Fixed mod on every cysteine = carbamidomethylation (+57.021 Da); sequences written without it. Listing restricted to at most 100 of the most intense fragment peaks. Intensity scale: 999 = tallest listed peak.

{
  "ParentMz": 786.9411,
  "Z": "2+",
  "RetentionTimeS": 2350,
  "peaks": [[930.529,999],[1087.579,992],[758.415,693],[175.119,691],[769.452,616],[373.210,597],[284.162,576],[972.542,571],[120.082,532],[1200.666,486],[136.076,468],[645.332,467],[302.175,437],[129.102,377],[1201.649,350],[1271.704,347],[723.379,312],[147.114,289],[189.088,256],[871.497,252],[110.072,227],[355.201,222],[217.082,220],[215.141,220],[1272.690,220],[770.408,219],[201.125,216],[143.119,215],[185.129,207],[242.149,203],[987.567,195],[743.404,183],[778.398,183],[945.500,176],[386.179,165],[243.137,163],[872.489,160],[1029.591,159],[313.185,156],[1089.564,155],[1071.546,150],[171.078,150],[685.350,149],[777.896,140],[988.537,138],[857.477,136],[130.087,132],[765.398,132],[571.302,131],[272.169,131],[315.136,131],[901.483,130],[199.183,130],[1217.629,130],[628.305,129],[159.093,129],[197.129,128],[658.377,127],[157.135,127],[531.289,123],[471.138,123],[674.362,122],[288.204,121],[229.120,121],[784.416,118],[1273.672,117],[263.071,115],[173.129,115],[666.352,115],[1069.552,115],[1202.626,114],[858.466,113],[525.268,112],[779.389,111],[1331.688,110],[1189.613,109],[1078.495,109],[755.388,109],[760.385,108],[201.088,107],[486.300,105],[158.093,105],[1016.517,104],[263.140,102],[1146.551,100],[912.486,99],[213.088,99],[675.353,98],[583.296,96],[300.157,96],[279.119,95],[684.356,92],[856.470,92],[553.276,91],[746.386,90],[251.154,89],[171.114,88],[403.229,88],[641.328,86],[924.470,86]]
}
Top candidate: TSIAIDTIINQK[+100.0160]R
Estimated confidence: 90%
Modified residues: succinylation on K12 | Share of listed intensity explained: 36% | Cleavages seen: 11 of 12 | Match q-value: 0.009 | Protein: ATP synthase F(1) complex subunit alpha, mitochondrial (ATP5F1A, P25705) | Protein positions: 219-231 | Species: Homo sapiens | Precursor neutral mass: 1571.868 Da | Order not shown by the fragments: T1-S2
Labelled peaks:
175.119	y1
403.229	y2
531.289	y3
645.332	y4
758.415	y5
871.497	y6
972.542	y7
1087.579	y8
1200.666	y9
1271.704	y10
189.088	b2
302.175	b3
373.210	b4
486.300	b5
158.093	y1-NH3
628.305	y4-NH3
1069.552	y8-H2O
171.078	b2-H2O
284.162	b3-H2O
355.201	b4-H2O
684.356	b7-H2O
300.157	AID internal

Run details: Biological source: Homo sapiens. Experimental condition: material: kidney biopsy, formalin-fixed paraffin-embedded; clinical group: focal segmental glomerulosclerosis (children). Protein cleavage by trypsin. Data were collected with HCD fragmentation on Q Exactive HF.